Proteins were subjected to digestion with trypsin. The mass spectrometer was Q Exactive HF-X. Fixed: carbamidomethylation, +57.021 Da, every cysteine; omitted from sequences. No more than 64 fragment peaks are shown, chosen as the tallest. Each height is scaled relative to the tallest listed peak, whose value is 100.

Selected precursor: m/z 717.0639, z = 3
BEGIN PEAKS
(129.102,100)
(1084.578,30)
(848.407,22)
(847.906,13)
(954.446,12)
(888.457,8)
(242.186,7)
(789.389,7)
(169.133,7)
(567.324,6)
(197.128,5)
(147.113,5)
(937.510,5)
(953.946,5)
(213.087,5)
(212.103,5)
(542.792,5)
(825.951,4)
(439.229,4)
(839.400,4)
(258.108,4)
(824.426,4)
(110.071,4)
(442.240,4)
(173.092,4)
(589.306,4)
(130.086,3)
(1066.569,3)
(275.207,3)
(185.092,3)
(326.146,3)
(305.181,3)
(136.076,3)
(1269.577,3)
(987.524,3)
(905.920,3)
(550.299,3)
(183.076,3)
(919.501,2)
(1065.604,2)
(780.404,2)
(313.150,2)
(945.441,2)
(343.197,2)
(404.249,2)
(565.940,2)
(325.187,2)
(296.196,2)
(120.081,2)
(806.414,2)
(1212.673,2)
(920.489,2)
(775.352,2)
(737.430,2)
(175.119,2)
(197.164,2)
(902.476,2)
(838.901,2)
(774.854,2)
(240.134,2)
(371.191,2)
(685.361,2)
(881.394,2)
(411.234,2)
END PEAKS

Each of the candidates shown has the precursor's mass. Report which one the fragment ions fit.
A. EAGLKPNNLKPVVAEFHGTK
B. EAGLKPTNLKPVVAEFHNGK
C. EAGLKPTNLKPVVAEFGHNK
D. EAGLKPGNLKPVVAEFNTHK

Best fit: A

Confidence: confident, 99%
Matched peaks: 129.102 (y1-H2O) | 1084.578 (y10) | 888.457 (y8) | 789.389 (y7) | 567.324 (internal PNNLK) | 147.113 (y1) | 937.510 (b9) | 542.792 (y10²⁺) | 825.951 (y15²⁺) | 439.229 (internal PNNL) | 258.108 (b3) | 824.426 (b8) | 110.071 (immonium H) | 442.240 (y4) | 173.092 (a2) | 589.306 (y5) | 130.086 (y1-NH3) | 1066.569 (y10-H2O) | 326.146 (internal PNN) | 305.181 (y3) | 987.524 (y9) | 183.076 (b2-H2O) | 919.501 (b9-H2O) | 1065.604 (b10) | 343.197 (a4) | 296.196 (internal PVV) | 120.081 (immonium F) | 806.414 (b8-H2O) | 1212.673 (y11) | 920.489 (b9-NH3) | 371.191 (b4)